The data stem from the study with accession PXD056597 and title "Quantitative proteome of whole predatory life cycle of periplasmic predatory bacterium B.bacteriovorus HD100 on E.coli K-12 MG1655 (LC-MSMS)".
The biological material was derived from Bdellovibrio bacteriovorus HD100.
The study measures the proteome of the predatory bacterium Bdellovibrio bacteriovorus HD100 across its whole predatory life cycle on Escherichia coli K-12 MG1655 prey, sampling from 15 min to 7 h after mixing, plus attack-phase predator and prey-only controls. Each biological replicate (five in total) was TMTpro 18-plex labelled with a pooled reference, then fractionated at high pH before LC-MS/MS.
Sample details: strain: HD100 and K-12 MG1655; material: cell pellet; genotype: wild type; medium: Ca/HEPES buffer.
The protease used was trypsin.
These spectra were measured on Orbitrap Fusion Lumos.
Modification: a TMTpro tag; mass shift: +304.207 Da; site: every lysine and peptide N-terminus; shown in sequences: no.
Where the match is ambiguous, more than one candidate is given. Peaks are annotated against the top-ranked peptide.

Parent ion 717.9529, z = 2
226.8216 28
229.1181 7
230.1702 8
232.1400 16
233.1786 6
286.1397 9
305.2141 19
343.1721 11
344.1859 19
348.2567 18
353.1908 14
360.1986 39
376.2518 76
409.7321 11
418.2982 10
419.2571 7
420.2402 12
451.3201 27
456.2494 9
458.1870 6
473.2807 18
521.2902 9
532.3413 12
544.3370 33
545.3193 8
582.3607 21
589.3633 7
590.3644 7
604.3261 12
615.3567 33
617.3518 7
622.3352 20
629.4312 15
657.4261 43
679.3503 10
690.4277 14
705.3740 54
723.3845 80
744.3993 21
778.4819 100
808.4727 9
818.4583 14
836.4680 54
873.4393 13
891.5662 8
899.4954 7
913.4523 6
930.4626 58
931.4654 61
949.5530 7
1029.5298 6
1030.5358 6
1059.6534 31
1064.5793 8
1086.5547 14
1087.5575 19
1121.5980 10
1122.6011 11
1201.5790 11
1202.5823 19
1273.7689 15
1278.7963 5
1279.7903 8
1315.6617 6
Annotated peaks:
mz,ion
451.32,y(1) +K
582.36,y(2) +M
778.48,y(4) +PV
891.57,y(5) +I
1059.65,y(7) +PA
376.25,b(1) +A
544.34,b(3) +PA
657.43,b(4) +I
348.26,a(1)
629.43,a(4)
305.21,whole tag
Peptide matches:
1) APAIPVMK: highly likely
PTMs: only the fixed ones
Elemental formula: C54[13C]14H117N11[15N]4O15S
Calculated monoisotopic mass: 1433.8925 Da
Error: -0.9 ppm
Bonds covered: 5 of 7
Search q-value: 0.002
Taxon: Bdellovibrio bacteriovorus
Order not fixed by the main ion series: P2-A3, P5-V6
Likely co-fragmented peptide: DTTTIIDGVGEEAAIQGR (3+), giving y(2) 232.14, y(3) 360.20, y(4) 473.28, b(2) 521.29, y(6) 615.36, b(3) 622.34, b(4) 723.38, y(7) 744.40, b(5) 836.47, y(8) 873.44, y(9) 930.46, b(6) 949.55, y(10) 1029.53, b(7) 1064.58, y(11) 1086.55, b(8) 1121.60, y(12) 1201.58